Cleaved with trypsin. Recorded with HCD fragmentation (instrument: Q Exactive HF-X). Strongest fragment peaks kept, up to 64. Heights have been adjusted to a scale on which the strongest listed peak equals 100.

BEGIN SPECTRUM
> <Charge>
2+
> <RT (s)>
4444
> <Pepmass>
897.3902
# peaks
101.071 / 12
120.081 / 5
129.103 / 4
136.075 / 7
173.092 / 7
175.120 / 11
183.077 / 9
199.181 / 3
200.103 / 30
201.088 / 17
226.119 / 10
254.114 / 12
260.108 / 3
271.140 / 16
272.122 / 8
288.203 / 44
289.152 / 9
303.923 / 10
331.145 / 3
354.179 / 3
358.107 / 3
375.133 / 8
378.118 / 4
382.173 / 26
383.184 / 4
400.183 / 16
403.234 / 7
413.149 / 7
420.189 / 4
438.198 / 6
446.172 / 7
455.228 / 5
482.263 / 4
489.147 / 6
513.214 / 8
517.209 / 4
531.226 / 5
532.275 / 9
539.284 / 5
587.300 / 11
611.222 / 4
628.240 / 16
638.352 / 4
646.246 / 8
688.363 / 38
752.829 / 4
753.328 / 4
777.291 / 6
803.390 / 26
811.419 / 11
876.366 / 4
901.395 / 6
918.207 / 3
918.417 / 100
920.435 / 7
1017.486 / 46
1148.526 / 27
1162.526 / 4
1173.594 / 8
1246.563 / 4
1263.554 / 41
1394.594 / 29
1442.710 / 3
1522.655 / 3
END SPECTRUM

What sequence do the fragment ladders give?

The neutral mass calculated from the precursor m/z 897.3902 and charge 2+ is 1792.766 Da.

y ladder as read from the C-terminus, with water plus a proton (19.018) as the base:
y1 175.120: +156.102 = R
y2 288.203: +113.083 = L/I
y3 403.234: +115.031 = D
y4 532.275: +129.041 = E
y 688.363: +156.088 = perhaps R, or G + V (order unknown)
y 803.390: +115.027 = D
y 918.417: +115.027 = possibly D
y 1017.486: +99.069 = V
y 1148.526: +131.040 = M
y 1263.554: +115.028 = D
y 1394.594: +131.040 = M
y 1522.655: +128.061 = Q
Going from the last y ion to the whole peptide (MH+): 271.12 = perhaps D + R (order unknown)

The b series goes from the N-terminus, and its starting value is a proton (1.007):
b2 201.088: +200.081 = perhaps A + E (order unknown)
b3 272.122: +71.034 = A
b4 400.183: +128.061 = Q
b5 531.226: +131.043 = M
b6 646.246: +115.020 = D
b7 777.291: +131.045 = M
b8 876.366: +99.075 = V

So far the sequence reads {200.081}AQMDMV{115.027}D{156.088}EDLR, with masses in place of the unread parts. L stands for leucine or isoleucine, which have the same mass.

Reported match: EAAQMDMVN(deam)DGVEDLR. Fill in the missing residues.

Gap 200.081 -> EA (200.080)
Gap 115.027 -> N(deam) (115.027)
Gap 156.088 -> GV (156.090)
Whole peptide: calculated 1792.761 Da, measured 1792.766.

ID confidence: near certain
Peaks accounted for:
101.071 → imm Q
173.092 → a2
175.120 → y1
183.077 → b2-18
200.103 → internal AQ
201.088 → b2
254.114 → b3-18
260.108 → internal QM
271.140 → internal AAQ
272.122 → b3
288.203 → y2
331.145 → internal AQM
375.133 → internal QMD
378.118 → internal MDM
382.173 → b4-18
400.183 → b4
403.234 → y3
446.172 → internal AQMD
513.214 → b5-18
531.226 → b5
532.275 → y4
628.240 → b6-18
646.246 → b6
688.363 → y6
752.829 → y13-18^2+
753.328 → y13-18^2+ 13C
777.291 → b7
803.390 → y7
876.366 → b8
901.395 → y8-17
918.417 → y8
1017.486 → y9
1148.526 → y10
1263.554 → y11
1394.594 → y12
1522.655 → y13